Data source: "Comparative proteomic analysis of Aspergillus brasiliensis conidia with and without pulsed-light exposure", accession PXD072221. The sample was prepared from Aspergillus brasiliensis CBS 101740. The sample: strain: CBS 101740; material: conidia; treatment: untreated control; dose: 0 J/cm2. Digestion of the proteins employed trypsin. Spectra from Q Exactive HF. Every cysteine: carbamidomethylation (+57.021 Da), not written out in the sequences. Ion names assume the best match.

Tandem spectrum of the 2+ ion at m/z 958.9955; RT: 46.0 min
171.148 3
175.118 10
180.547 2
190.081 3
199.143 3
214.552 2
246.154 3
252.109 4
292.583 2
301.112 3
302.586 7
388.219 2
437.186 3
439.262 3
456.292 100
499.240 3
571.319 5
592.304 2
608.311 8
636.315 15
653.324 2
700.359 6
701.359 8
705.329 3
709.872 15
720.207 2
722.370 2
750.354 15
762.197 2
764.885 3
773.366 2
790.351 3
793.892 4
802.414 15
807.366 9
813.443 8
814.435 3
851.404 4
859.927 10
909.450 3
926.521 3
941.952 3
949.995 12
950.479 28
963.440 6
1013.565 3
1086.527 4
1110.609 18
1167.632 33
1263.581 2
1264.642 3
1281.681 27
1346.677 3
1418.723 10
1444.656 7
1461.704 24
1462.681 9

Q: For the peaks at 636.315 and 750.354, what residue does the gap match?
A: The difference is 114.039, which corresponds to asparagine (N), residue mass 114.043.

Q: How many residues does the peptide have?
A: Its length is 18 residues.

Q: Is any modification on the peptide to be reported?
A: No, none.

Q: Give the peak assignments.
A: 171.148 [a2]; 175.118 [y1]; 199.143 [b2]; 246.154 [y2]; 252.109 [int HN]; 301.112 [int DGQ]; 437.186 [int GQHN]; 439.262 [y4-NH3]; 456.292 [y4]; 571.319 [y5]; 608.311 [a6]; 636.315 [b6]; 700.359 [y6]; 701.359 [y13-NH3++]; 709.872 [y13++]; 750.354 [b7]; 764.885 [y14-H2O++]; 790.351 [b8-NH3]; 793.892 [y15-NH3++]; 802.414 [y15++]; 807.366 [b8]; 813.443 [y7]; 851.404 [y16-NH3++]; 859.927 [y16++]; 909.450 [y17++]; 926.521 [y8]; 949.995 [precursor-H2O++]; 950.479 [precursor-NH3++]; 1013.565 [y9]; 1086.527 [b11-H2O]; 1110.609 [y10]; 1167.632 [y11]; 1264.642 [y12-NH3]; 1281.681 [y12]; 1346.677 [b13]; 1418.723 [y13]; 1444.656 [b14-NH3]; 1461.704 [b14]

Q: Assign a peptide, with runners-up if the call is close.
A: VVDGQHNGPSLLEDPIAR
Conf.: very high

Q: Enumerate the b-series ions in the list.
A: b2, b6, b7, b8, b13 and b14.